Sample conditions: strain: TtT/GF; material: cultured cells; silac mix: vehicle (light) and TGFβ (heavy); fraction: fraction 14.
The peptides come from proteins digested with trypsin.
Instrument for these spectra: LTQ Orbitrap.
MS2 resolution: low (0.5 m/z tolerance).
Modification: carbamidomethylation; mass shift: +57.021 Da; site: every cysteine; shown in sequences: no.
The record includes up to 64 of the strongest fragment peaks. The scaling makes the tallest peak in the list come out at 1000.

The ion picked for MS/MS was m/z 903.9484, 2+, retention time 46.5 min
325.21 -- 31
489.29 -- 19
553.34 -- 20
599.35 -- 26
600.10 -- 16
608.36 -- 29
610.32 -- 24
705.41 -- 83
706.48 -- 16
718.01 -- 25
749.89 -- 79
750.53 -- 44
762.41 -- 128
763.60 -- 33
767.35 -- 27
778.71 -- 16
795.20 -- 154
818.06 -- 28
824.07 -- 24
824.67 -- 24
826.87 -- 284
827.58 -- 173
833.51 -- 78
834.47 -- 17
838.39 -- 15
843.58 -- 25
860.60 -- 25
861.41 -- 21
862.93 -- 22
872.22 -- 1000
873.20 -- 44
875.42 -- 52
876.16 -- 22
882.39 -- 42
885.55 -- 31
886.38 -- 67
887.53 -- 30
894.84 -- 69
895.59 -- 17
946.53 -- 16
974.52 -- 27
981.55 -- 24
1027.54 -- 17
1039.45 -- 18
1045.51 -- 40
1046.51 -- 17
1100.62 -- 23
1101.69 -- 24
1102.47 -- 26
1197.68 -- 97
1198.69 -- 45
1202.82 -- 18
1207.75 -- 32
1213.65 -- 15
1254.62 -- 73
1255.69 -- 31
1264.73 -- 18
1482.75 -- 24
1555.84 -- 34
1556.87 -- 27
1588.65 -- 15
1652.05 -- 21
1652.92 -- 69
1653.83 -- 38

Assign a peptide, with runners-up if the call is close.
1) GPPGPM[+15.9949]GPPGLAGPPGESGR[+6.0201] (confidence 90%)
2) GPPGP[+15.9949]MGPPGLAGPPGESGR[+6.0201] (confidence 5%)

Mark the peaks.
y3+ (325.21); b6+ (553.34); y13++ (599.35); y6+ (608.36); b7+ (610.32); y7+ (705.41); y7+ 13C (706.48); y16++ (749.89); y8+ (762.41); y8+ 13C (763.60); y18++ (826.87); y9+ (833.51); y9+ 13C (834.47); b10+ (861.41); y19++ (875.42); b11+ (974.52); b12-H2O+ (1027.54); b12+ (1045.51); b12+ 13C (1046.51); y12+ (1100.62); b13+ (1102.47); y13+ (1197.68); y13+ 13C (1198.69); y14+ (1254.62); y14+ 13C (1255.69); b17+ (1482.75); y17+ (1555.84); y17+ 13C (1556.87); y18+ (1652.92); y18+ 13C (1653.83)

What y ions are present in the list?
y3, y6, y7, y8, y9, y12, y13, y14, y16, y17, y18 and y19.

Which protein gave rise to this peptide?
Collagen alpha-1(I) chain (Col1a1, P11087), residues 984 to 1003.

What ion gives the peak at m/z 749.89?
m/z 749.89 represents y16++, namely the last 16 residues (PMGPPGLAGPPGESGR), charge 2+.

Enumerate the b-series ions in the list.
b6, b7, b10, b11, b12, b13 and b17.